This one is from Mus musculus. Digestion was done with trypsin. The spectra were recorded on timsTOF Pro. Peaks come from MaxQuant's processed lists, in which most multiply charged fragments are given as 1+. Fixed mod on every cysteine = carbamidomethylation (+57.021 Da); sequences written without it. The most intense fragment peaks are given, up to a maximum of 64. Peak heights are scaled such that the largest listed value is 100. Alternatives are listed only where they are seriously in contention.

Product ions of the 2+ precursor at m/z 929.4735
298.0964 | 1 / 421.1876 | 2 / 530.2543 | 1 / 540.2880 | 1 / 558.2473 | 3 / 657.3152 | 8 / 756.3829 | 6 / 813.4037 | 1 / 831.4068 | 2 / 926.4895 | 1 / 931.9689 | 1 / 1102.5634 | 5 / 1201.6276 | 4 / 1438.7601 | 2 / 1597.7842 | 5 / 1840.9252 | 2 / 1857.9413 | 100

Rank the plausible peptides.
FICHVVGITYQHIDR - 0.99

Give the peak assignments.
540.2880 -> y4, 831.4068 -> y6, 1102.5634 -> y9, 1201.6276 -> y10, 1597.7842 -> y13, 421.1876 -> b3, 558.2473 -> b4, 657.3152 -> b5, 756.3829 -> b6, 813.4037 -> b7, 926.4895 -> b8, 530.2543 -> a4, 1857.9413 -> precursor